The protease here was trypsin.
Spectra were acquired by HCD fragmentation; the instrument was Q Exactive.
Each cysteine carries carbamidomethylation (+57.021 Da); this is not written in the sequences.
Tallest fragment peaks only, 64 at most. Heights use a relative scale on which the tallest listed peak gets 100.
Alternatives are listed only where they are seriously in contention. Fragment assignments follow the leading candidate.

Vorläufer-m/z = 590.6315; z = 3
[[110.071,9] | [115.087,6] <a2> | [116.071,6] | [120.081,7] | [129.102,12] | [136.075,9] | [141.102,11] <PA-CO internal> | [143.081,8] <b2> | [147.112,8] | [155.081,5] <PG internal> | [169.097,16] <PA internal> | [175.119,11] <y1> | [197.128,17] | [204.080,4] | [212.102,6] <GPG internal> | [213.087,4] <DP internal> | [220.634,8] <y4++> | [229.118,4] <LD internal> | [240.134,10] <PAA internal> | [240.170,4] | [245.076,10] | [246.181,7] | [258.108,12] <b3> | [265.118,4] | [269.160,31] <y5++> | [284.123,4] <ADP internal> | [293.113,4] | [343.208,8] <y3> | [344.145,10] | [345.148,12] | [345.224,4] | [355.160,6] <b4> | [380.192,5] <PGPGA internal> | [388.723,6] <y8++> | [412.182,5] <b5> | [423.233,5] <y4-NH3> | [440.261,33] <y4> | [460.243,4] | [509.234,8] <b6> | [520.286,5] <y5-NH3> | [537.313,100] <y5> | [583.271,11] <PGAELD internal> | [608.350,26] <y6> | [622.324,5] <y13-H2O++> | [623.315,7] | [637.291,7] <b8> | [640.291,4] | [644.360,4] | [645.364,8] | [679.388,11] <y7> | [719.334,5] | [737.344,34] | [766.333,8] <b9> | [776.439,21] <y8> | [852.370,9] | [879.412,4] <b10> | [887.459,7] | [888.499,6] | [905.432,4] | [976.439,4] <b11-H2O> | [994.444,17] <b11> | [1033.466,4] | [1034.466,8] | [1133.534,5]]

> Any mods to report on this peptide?
Modifications to report: none.

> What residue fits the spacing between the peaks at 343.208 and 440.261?
The gap is 97.053, which matches proline (P), residue mass 97.053.

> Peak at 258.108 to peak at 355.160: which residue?
The spacing of 97.052 matches proline (P), whose residue mass is 97.053.

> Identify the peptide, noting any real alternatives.
AADPGPGAELDPAAPPPAR (99%)